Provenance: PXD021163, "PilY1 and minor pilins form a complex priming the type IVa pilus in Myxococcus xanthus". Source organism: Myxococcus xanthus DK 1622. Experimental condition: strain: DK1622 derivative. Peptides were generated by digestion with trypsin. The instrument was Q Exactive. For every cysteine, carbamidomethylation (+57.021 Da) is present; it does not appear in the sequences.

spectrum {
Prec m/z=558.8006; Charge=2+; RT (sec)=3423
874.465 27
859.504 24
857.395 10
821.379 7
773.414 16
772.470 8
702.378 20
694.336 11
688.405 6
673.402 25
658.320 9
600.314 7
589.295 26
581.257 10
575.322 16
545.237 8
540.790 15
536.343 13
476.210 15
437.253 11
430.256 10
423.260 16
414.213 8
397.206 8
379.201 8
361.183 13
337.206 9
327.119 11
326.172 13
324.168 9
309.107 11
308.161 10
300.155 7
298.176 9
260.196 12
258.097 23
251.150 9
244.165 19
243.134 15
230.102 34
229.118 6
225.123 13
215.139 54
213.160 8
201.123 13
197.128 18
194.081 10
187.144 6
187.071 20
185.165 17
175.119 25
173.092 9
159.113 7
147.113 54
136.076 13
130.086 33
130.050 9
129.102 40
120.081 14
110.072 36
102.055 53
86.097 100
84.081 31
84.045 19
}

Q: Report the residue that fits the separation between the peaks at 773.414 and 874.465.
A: Observed difference: 101.051. Matching residue: threonine (T). Residue mass: 101.048.

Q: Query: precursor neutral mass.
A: 1115.587 Da [(m/z − 1.00728) × 2].

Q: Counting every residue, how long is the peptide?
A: 10 residues.

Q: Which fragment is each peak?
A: y1 +R 175.119 | y3 +AD 361.183 | y4 +D 476.210 | y5 +L 589.295 | y6 +L 702.378 | y7 +A 773.414 | y8 +T 874.465 | b2 +EL 243.134 | b2-H2O 225.123 | b3-H2O 326.172 | b4-H2O 397.206 | a1 102.055 | a2 215.139 | internal-LDA 300.155 | imm E-H2O 84.045 | imm L/I 86.097

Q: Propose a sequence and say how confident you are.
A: ELTALLDADR
Match confidence: 0.90
Next best: ELGELPTVMK (0.05)
The fragments do not clearly separate these candidates.

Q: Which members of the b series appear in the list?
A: b2.

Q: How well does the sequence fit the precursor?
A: The mass error is +3.9 ppm, as the calculated m/z is 558.7984.

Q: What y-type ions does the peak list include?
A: y1, y3, y4, y5, y6, y7 and y8.

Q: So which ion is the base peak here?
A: The peak at m/z 86.097 belongs to imm L/I, i.e. the immonium ion of leucine or isoleucine.